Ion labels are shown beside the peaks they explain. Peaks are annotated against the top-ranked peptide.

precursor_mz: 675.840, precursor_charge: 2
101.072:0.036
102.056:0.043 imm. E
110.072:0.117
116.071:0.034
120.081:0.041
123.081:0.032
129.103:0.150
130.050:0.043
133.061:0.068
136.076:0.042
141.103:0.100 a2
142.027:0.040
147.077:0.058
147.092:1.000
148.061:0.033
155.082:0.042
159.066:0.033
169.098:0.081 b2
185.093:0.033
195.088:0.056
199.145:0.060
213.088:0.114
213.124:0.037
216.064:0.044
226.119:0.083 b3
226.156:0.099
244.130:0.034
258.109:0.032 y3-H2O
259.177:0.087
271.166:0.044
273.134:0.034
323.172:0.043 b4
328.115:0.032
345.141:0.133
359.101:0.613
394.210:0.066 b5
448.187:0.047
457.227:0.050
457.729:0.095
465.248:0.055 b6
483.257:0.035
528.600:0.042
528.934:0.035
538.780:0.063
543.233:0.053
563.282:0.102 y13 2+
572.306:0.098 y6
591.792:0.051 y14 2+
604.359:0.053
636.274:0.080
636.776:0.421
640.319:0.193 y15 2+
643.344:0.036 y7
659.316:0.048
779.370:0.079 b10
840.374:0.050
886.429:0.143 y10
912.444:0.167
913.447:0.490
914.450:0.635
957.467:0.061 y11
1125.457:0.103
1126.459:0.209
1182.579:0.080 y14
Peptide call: APGPAAGGEAPKAGEA 98%
Modified residues: none | Elemental formula: C57H91N17O21 | Bonds covered: 8 of 15 | From protein: Brain acid soluble protein 1 (Basp1, Q91XV3) | Organism: Mus musculus | Precursor neutral mass: 1349.665 Da

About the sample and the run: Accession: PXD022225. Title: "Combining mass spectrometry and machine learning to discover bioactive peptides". Source species: Mus musculus. Conditions of this sample: material: brain; strain: C57BL/KS; genotype: Lepr db/+; health: lean control; time: age 15 weeks. Keep in mind that nobody digested this sample with a protease before measuring it. Frag. method: HCD.